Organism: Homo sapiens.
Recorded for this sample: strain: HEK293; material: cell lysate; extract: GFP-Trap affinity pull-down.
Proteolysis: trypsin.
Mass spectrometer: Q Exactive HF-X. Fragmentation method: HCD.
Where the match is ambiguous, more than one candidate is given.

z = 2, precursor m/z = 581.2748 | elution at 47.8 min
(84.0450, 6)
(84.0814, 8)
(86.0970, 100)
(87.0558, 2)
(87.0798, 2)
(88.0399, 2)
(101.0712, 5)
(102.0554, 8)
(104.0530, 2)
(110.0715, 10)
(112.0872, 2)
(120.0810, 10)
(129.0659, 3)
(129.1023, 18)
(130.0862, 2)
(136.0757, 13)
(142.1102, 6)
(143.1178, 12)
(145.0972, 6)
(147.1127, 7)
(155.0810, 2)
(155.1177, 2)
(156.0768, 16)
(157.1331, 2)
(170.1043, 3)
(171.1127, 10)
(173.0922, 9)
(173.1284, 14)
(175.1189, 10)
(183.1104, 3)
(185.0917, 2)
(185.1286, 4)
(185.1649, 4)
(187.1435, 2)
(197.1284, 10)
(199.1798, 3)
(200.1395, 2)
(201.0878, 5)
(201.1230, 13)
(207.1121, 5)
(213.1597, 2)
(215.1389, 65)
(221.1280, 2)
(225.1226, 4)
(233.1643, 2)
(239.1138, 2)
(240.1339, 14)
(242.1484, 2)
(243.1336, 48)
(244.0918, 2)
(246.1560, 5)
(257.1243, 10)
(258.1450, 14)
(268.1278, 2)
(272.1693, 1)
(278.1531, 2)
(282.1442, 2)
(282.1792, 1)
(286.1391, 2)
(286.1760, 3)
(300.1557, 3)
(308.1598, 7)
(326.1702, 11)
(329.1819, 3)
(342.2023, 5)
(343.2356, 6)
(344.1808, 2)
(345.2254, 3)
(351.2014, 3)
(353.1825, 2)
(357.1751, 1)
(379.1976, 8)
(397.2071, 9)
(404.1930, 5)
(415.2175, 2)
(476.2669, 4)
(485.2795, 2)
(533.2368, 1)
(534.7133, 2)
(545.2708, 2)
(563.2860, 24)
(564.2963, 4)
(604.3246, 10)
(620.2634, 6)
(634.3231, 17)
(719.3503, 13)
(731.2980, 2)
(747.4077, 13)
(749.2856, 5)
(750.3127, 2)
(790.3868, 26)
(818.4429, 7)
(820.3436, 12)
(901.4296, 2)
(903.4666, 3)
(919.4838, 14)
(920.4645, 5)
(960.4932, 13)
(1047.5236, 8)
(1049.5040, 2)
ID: LEVAESEFTH [0.99]
PTMs: none
Elemental formula: C51H76N12O19
Calculated monoisotopic mass: 1160.5350 Da
Precursor error: +0.1 ppm
Backbone bonds with an ion: 7 of 9
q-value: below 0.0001
Protein match: Phosphatidylinositol 4-phosphate 5-kinase type-1 alpha (PIP5K1A, Q99755)
Species: Homo sapiens
Fragment ions: 156.0768: y1, 257.1243: y2, 404.1930: y3, 533.2368: y4, 620.2634: y5, 820.3436: y7, 243.1336: b2, 342.2023: b3, 239.1138: y2-H2O, 731.2980: y6-H2O, 225.1226: b2-H2O, 215.1389: a2, 282.1442: int EVA-H2O, 300.1557: int EVA, 84.0450: imm(E-H2O), 86.0970: imm(L/I), 102.0554: imm(E), 110.0715: imm(H), 120.0810: imm(F)